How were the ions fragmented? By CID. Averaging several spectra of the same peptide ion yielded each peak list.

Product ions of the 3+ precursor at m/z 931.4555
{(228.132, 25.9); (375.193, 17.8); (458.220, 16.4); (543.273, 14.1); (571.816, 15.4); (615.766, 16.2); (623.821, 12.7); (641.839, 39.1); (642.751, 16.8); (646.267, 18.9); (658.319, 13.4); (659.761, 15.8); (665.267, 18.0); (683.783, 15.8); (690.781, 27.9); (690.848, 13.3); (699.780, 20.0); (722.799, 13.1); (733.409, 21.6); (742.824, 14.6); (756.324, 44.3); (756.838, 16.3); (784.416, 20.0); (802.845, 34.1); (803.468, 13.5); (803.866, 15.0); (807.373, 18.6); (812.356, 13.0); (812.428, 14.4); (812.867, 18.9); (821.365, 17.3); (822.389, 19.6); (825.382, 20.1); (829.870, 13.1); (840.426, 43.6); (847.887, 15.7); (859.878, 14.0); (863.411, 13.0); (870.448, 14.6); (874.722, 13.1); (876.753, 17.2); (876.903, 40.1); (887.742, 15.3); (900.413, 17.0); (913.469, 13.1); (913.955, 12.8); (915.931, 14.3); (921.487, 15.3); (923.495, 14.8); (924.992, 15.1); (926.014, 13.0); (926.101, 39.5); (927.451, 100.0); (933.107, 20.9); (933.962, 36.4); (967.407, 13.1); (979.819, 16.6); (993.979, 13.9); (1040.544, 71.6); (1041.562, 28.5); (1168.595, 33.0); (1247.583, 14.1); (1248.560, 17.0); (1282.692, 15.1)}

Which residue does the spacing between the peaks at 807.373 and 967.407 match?
The spacing of 160.034 matches cysteine (C) with carbamidomethylation, whose residue mass is 160.031.

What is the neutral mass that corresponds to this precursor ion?
The m/z less the proton mass (1.00728), all multiplied by 3, is 2791.345 Da.

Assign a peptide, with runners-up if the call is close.
GLKDETYC(cam)SDGTALIQISGTAVHNNK, probability 0.99

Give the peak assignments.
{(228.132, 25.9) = ?; (375.193, 17.8) = y3; (458.220, 16.4) = ?; (543.273, 14.1) = b5; (571.816, 15.4) = ?; (615.766, 16.2) = ?; (623.821, 12.7) = ?; (641.839, 39.1) = ?; (642.751, 16.8) = ?; (646.267, 18.9) = ?; (658.319, 13.4) = ?; (659.761, 15.8) = ?; (665.267, 18.0) = ?; (683.783, 15.8) = ?; (690.781, 27.9) = b13-H2O^2+; (690.848, 13.3) = ?; (699.780, 20.0) = b13^2+; (722.799, 13.1) = ?; (733.409, 21.6) = y14^2+; (742.824, 14.6) = ?; (756.324, 44.3) = b14^2+; (756.838, 16.3) = b14^2+ 13C; (784.416, 20.0) = ?; (802.845, 34.1) = ?; (803.468, 13.5) = ?; (803.866, 15.0) = b15-H2O^2+; (807.373, 18.6) = b7; (812.356, 13.0) = ?; (812.428, 14.4) = y16^2+; (812.867, 18.9) = b15^2+; (821.365, 17.3) = ?; (822.389, 19.6) = y8-H2O; (825.382, 20.1) = ?; (829.870, 13.1) = ?; (840.426, 43.6) = y8; (847.887, 15.7) = ?; (859.878, 14.0) = ?; (863.411, 13.0) = ?; (870.448, 14.6) = ?; (874.722, 13.1) = ?; (876.753, 17.2) = ?; (876.903, 40.1) = b16^2+; (887.742, 15.3) = ?; (900.413, 17.0) = ?; (913.469, 13.1) = y18^2+; (913.955, 12.8) = y18^2+ 13C; (915.931, 14.3) = ?; (921.487, 15.3) = ?; (923.495, 14.8) = ?; (924.992, 15.1) = ?; (926.014, 13.0) = ?; (926.101, 39.5) = ?; (927.451, 100.0) = y9; (933.107, 20.9) = ?; (933.962, 36.4) = ?; (967.407, 13.1) = b8; (979.819, 16.6) = ?; (993.979, 13.9) = ?; (1040.544, 71.6) = y10; (1041.562, 28.5) = y10 13C; (1168.595, 33.0) = y11; (1247.583, 14.1) = y23^2+; (1248.560, 17.0) = ?; (1282.692, 15.1) = ?}

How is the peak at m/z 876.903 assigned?
m/z 876.903, ion b16^2+, the first 16 residues (GLKDETYCSDGTALIQ), charge 2+.